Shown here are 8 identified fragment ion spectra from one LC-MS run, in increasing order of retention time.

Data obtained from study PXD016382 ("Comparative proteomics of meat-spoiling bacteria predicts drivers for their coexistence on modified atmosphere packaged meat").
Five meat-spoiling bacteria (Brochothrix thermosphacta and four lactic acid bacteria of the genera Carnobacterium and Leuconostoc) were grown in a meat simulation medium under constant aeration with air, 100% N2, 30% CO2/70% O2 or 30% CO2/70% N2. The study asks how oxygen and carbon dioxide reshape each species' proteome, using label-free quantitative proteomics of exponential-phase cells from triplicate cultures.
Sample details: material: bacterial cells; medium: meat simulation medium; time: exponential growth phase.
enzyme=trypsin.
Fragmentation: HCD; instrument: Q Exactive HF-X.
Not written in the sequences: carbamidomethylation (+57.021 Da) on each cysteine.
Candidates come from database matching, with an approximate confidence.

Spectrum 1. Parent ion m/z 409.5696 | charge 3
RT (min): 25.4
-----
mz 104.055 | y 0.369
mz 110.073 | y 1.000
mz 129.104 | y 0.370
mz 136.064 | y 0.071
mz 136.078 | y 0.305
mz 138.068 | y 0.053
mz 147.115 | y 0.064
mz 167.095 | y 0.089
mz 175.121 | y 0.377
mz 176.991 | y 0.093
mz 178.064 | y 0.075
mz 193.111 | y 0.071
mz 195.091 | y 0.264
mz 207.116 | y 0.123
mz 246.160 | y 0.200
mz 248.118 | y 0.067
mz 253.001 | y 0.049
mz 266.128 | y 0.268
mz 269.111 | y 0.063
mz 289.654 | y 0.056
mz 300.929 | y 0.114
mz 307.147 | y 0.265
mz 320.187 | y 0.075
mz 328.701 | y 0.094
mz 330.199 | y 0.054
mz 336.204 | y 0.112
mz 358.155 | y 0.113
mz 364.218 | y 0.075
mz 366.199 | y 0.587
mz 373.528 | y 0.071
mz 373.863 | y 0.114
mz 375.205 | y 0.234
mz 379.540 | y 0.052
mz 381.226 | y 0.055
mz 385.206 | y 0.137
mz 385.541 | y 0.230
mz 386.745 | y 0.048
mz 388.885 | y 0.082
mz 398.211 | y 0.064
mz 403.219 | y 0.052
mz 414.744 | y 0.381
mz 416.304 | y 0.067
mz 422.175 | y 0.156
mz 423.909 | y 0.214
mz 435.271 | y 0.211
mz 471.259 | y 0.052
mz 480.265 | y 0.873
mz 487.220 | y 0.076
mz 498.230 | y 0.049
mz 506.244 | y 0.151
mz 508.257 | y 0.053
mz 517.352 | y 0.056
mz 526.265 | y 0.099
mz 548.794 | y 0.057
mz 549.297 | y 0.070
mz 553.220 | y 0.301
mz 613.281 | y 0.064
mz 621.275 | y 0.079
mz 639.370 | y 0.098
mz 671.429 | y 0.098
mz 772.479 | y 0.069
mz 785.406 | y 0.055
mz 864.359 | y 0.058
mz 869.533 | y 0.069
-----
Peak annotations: {"175.121": "y1", "416.304": "y3", "517.352": "y4", "671.429": "y6", "772.479": "y7", "386.745": "y7++", "869.533": "y8", "435.271": "y8++", "336.204": "y9+++", "358.155": "b3", "613.281": "b6", "307.147": "b6++", "110.073": "imm(H)", "136.078": "imm(Y)"}
Sequence: YGHPTGPTLKR
Confidence in the match: strong, 90%

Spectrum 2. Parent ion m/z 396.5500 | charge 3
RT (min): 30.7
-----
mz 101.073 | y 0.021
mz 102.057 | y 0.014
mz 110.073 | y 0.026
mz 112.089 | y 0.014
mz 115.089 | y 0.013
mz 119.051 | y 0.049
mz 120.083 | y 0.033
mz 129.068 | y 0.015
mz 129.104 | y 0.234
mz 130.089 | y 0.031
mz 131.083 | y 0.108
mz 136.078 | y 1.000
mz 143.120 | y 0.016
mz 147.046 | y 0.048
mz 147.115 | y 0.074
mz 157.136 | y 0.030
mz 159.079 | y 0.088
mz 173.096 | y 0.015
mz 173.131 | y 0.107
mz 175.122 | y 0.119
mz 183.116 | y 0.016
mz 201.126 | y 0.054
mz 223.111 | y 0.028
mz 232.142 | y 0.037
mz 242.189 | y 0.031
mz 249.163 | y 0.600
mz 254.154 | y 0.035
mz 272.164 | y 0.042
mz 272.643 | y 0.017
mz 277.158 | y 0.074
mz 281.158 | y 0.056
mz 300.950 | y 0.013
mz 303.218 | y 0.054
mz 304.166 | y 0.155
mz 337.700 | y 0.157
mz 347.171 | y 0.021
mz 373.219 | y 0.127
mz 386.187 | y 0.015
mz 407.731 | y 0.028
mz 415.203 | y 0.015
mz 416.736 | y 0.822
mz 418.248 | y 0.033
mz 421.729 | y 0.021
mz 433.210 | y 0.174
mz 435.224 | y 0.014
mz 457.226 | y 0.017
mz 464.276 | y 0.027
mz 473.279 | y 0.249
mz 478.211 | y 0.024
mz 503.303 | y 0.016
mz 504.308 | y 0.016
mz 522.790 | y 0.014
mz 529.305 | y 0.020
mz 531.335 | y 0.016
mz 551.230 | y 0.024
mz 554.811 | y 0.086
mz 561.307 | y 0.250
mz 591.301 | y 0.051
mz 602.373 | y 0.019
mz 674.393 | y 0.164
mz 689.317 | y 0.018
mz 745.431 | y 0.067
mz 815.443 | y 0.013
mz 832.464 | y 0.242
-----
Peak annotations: {"175.122": "y1", "303.218": "y2", "418.248": "y3", "531.335": "y4", "602.373": "y5", "101.073": "imm(Q)", "112.089": "imm(R-NH3)", "120.083": "imm(F)"}
Sequence: [Gln->pyro-Glu]-QQFAQAIDKR
Confidence in the match: strong, 90%

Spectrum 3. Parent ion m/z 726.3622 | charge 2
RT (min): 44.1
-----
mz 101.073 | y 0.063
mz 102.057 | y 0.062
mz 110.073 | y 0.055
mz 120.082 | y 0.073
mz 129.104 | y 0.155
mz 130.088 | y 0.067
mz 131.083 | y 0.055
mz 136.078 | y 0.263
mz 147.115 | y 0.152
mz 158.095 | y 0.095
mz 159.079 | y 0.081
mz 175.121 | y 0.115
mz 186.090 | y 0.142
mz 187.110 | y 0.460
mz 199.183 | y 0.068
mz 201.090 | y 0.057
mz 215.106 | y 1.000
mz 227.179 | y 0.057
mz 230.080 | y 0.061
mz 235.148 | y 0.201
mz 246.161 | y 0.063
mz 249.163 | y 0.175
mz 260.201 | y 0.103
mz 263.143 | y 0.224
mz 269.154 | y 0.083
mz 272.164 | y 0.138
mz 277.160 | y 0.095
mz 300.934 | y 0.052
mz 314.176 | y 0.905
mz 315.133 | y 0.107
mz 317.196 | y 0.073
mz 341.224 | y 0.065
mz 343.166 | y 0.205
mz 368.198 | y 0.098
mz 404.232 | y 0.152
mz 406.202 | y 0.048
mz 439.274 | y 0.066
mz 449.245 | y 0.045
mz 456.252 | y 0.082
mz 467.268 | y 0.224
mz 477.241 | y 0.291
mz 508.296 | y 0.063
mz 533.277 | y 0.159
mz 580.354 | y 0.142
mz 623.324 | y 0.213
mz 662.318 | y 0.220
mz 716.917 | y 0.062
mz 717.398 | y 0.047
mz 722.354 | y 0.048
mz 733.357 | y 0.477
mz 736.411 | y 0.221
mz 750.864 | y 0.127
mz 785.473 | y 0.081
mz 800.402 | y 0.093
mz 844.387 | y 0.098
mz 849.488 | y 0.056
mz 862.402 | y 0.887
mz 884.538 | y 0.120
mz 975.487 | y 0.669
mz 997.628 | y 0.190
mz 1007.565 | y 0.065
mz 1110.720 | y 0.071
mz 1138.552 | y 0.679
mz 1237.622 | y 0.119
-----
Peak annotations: {"175.121": "y1", "246.161": "y2", "317.196": "y3", "404.232": "y4", "533.277": "y5", "662.318": "y6", "733.357": "y7", "862.402": "y8", "975.487": "y9", "1138.552": "y10", "1237.622": "y11", "215.106": "b2", "314.176": "b3", "477.241": "b4", "158.095": "y1-NH3", "844.387": "y8-H2O", "187.110": "a2", "449.245": "a4", "131.083": "int. SA-CO", "159.079": "int. SA", "201.090": "int. EA", "235.148": "int. VY-CO", "249.163": "int. YI-CO", "263.143": "int. VY", "277.160": "int. YI", "406.202": "int. YIE", "102.057": "imm(E)", "136.078": "imm(Y)"}
Sequence: DVVYIEAEESAAR
Confidence in the match: very strong, 99%
Probably co-isolated: NDLIIVAARPSVGK/2 at m/z 726.94, with y1 147.115, b2 230.080, b3 343.166, b4 456.252, y8 785.473, y9 884.538, y10 997.628, y11 1110.720

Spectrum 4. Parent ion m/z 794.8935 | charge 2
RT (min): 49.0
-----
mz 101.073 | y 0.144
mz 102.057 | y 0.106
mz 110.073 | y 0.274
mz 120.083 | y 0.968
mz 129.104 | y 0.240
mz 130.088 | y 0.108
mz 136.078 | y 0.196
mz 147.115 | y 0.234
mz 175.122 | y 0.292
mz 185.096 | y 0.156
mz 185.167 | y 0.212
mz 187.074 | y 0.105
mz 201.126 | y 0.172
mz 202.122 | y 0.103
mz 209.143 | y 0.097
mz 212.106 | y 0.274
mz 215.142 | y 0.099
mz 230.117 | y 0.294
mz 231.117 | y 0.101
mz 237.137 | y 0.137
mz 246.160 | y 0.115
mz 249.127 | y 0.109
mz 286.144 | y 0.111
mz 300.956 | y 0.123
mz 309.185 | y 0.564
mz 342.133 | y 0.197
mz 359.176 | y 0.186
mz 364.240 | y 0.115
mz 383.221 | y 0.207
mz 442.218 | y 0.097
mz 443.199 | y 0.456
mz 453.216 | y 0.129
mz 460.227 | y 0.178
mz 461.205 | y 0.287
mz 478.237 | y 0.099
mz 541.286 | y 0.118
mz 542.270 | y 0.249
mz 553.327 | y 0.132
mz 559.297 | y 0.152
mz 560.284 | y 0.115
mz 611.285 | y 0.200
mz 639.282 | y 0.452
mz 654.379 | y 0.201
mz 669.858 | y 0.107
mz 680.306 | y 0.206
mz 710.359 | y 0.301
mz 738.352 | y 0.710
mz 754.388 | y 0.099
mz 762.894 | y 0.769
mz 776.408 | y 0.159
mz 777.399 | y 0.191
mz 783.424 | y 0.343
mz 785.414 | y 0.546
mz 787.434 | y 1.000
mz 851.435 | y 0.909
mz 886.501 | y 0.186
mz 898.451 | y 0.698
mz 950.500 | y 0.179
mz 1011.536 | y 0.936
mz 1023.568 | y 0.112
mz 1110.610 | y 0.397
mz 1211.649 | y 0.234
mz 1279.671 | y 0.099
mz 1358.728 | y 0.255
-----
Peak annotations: {"175.122": "y1", "754.388": "y5", "851.435": "y6", "950.500": "y7", "187.074": "b2", "286.144": "b3", "639.282": "b6", "738.352": "b7", "787.434": "y6-CH4SO", "886.501": "y7-CH4SO", "1023.568": "y8-CH4SO", "611.285": "a6", "710.359": "a7", "762.894": "precursor-CH4SO++", "453.216": "int. VTDH", "102.057": "imm(E)", "110.073": "imm(H)", "120.083": "imm(F)"}
Sequence: GEVTDHVPVWFM[Oxidation]R
Confidence in the match: strong, 90%

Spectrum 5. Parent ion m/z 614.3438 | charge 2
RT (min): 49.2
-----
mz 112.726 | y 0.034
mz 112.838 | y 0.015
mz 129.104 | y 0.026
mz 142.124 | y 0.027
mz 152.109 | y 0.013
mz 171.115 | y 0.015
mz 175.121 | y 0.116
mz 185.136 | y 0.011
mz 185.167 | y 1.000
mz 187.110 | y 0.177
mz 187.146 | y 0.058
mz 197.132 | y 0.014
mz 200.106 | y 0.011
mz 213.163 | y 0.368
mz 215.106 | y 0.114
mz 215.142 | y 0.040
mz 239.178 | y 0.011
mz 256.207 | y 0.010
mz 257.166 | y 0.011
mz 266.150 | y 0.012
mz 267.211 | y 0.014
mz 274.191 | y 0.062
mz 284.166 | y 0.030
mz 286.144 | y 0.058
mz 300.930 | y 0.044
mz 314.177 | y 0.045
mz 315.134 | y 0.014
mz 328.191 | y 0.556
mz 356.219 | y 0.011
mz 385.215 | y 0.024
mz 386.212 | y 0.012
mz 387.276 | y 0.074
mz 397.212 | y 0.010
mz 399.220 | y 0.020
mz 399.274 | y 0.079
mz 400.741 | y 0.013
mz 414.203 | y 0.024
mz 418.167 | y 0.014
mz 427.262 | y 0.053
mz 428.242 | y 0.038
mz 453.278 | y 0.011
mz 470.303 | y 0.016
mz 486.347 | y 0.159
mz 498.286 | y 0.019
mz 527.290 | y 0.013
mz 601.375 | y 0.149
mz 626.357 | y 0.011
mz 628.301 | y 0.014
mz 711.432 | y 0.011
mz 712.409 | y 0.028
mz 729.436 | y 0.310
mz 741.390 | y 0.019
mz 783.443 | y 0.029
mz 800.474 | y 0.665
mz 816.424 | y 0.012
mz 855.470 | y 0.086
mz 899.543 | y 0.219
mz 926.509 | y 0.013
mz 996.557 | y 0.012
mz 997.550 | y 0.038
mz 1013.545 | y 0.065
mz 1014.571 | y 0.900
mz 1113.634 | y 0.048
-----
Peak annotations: {"397.212": "y3", "855.470": "y7", "428.242": "y7++", "926.509": "y8", "1013.545": "y9", "215.142": "b2", "129.104": "y1-H2O", "741.390": "y6-NH3", "197.132": "b2-H2O", "284.166": "b3-H2O", "712.409": "b7-H2O", "187.146": "a2"}
Sequence: LTSAPFLTSYK
Confidence in the match: strong, 90%
Probably co-isolated: LVDVAQDVIVR/2 at m/z 613.87, with y1 175.121, b2 213.163, y2 274.191, b3 328.191, y3 387.276, b4 427.262, y4 486.347, y5 601.375, b6 626.357, y6 729.436, y7 800.474, y8 899.543, y9 1014.571, y10 1113.634

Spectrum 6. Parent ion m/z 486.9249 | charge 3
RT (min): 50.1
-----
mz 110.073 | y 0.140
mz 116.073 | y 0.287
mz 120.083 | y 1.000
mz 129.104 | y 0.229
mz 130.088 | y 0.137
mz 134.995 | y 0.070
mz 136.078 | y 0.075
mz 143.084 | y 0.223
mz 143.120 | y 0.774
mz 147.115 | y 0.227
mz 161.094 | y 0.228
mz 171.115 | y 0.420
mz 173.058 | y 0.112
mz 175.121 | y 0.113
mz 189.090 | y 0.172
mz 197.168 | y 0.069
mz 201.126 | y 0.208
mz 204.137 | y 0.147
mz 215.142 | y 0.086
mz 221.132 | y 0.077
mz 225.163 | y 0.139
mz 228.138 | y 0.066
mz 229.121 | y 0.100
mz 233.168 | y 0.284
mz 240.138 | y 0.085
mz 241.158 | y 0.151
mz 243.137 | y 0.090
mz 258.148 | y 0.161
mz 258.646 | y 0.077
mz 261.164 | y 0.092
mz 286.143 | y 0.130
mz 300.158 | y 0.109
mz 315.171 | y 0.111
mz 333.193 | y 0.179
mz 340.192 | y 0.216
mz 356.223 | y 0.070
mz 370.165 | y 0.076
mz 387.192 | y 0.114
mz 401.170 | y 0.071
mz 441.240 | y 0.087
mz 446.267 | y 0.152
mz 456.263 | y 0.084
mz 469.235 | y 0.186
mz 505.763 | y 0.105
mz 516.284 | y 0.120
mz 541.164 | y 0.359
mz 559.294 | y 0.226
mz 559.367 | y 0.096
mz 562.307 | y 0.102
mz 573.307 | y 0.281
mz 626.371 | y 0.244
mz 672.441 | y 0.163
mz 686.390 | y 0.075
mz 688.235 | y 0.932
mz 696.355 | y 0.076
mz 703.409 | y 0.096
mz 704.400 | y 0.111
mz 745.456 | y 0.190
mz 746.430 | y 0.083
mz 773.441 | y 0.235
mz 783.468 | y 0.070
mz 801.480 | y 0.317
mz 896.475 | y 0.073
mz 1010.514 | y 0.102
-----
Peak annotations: {"147.115": "y1", "333.193": "y2", "559.294": "y4", "696.355": "y5", "896.475": "y7", "1010.514": "y8", "505.763": "y8++", "562.307": "y9++", "189.090": "b2", "129.104": "y1-H2O", "130.088": "y1-NH3", "161.094": "a2", "315.171": "int. LNS", "110.073": "imm(H)", "120.083": "imm(F)"}
Sequence: STFLNSLHPEWK
Confidence in the match: very strong, 99%
Probably co-isolated: RGEILGFLGPSGAGK/3 at m/z 486.95, with y2 204.137, b4 456.263, y6 516.284, y7 573.307, b6 626.371, y8 686.390, b7 773.441

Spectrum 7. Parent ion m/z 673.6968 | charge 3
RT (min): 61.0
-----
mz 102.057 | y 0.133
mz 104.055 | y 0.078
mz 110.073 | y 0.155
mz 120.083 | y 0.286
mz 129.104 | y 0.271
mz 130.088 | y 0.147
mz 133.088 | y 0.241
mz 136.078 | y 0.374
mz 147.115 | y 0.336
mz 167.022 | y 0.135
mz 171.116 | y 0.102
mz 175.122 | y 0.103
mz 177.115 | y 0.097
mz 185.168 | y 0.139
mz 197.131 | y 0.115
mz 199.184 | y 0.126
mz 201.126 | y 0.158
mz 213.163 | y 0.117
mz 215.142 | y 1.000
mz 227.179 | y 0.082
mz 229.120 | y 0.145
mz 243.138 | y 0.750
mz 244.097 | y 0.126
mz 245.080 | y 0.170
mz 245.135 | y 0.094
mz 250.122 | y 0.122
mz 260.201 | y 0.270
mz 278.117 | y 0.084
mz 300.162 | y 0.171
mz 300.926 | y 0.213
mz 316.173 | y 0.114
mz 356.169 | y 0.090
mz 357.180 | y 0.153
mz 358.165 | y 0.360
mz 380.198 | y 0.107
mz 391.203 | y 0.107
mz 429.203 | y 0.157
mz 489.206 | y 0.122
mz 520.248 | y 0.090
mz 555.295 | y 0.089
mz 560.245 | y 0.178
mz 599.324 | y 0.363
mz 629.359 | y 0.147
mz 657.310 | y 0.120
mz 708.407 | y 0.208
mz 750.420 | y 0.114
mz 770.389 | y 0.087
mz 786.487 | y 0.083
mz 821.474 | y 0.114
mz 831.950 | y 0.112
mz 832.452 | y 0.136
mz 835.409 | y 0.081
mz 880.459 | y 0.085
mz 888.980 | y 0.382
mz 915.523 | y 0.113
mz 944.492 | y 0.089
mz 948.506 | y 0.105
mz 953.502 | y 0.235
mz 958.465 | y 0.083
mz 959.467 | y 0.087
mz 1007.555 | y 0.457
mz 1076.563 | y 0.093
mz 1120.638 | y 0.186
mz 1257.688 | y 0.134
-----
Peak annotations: {"147.115": "y1", "260.201": "y2", "708.407": "y6", "1007.555": "y9", "1120.638": "y10", "1257.688": "y11", "629.359": "y11++", "750.420": "y13++", "831.950": "y14++", "888.980": "y15++", "953.502": "y16++", "243.138": "b2", "357.180": "b3", "520.248": "b4", "129.104": "y1-H2O", "130.088": "y1-NH3", "880.459": "y15-NH3++", "944.492": "y16-H2O++", "215.142": "a2", "171.116": "int. IG", "185.168": "int. VL-CO", "201.126": "int. EV-CO", "213.163": "int. VL", "229.120": "int. EV", "244.097": "int. EN", "250.122": "int. NY-CO", "278.117": "int. NY", "300.162": "int. IGE", "380.198": "int. LEH", "391.203": "int. NYL", "102.057": "imm(E)", "110.073": "imm(H)", "136.078": "imm(Y)", "832.452": "y14++ isotope"}
Sequence: IENYLEHIGELGYEVLK
Confidence in the match: very strong, 99%

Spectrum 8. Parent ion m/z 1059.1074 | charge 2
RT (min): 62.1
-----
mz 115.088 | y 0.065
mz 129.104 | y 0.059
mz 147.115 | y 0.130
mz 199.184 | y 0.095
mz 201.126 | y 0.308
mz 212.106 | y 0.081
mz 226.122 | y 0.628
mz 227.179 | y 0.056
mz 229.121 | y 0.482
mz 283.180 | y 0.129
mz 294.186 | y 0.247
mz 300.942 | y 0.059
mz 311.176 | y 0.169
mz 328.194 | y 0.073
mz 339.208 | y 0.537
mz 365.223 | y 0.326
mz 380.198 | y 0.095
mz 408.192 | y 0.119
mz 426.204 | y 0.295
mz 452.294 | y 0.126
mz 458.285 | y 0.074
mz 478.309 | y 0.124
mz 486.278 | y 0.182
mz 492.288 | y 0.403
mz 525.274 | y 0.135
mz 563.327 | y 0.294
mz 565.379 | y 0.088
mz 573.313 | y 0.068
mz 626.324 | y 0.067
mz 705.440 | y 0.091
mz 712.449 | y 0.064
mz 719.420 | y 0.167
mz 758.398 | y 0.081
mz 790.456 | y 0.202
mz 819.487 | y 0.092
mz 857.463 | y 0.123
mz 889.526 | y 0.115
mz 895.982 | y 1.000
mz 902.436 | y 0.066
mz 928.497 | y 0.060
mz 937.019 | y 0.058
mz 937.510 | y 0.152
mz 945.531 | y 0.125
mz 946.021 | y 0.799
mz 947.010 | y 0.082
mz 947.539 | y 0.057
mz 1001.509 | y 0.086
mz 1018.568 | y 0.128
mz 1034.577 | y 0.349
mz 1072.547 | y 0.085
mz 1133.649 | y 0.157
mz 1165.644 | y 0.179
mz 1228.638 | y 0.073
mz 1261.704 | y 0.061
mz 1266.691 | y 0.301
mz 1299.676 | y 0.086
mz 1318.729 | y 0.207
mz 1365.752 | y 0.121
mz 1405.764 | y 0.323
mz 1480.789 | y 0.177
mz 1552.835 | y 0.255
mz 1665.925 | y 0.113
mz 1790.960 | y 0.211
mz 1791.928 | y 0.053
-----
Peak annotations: {"147.115": "y1", "294.186": "y2", "365.223": "y3", "478.309": "y4", "705.440": "y7", "819.487": "y8", "947.539": "y9", "1034.577": "y10", "1133.649": "y11", "1261.704": "y12", "1318.729": "y13", "1405.764": "y14", "1552.835": "y15", "1665.925": "y16", "946.021": "y18++", "227.179": "b2", "452.294": "b4", "565.379": "b5", "712.449": "b6", "129.104": "y1-H2O", "937.019": "y18-H2O++", "937.510": "y18-NH3++", "199.184": "a2", "339.208": "int. LPQ", "486.278": "int. PQLF", "573.313": "int. PQLFS"}
Sequence: LLPQLFSGQVSQNGGLIAFK
Confidence in the match: very strong, 99%
Probably co-isolated: DIVPGGVDVTFEVAGVAPTFK/2 at m/z 1059.58, with b2 229.121, b3 328.194, y4 492.288, y5 563.327, y7 719.420, y8 790.456, y9 889.526, y10 1018.568, y11 1165.644, y12 1266.691, y13 1365.752, y14 1480.789, y18 1790.960